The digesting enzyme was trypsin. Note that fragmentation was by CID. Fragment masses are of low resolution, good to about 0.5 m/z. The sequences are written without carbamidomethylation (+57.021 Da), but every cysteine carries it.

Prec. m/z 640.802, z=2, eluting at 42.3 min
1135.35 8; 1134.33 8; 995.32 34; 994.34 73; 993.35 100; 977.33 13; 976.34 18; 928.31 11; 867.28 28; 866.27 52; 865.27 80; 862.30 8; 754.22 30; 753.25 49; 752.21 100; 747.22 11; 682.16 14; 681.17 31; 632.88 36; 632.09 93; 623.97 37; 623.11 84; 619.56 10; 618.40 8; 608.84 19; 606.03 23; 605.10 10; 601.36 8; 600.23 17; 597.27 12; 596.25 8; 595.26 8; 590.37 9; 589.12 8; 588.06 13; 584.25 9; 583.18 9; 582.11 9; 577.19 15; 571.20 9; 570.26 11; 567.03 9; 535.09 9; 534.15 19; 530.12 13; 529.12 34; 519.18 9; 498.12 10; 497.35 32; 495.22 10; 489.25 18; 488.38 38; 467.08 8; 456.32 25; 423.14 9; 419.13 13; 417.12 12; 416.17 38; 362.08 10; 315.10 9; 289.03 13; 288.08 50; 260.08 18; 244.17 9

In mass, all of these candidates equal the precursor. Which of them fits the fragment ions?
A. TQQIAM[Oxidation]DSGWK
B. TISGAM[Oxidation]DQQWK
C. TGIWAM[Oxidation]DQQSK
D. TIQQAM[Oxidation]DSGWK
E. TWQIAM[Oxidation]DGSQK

Candidate E. Counting the matched b and y ions gives 2 for A, 5 for B, 6 for C, 3 for D and 16 for E.

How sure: 99%
Assignments: 260.08 a2, 288.08 b2, 362.08 y3, 416.17 b3, 417.12 b3 13C, 419.13 y4, 497.35 y9(2+), 529.12 b4, 530.12 b4 13C, 534.15 y5, 535.09 y5 13C, 582.11 b5-H2O, 583.18 b5-NH3, 590.37 y10(2+), 600.23 b5, 601.36 b5 13C, 681.17 y6, 682.16 y6 13C, 747.22 b6, 752.21 y7, 753.25 y7 13C, 862.30 b7, 865.27 y8, 866.27 y8 13C, 976.34 y9-NH3, 977.33 y9-NH3 13C, 993.35 y9, 994.34 y9 13C, 1134.33 b10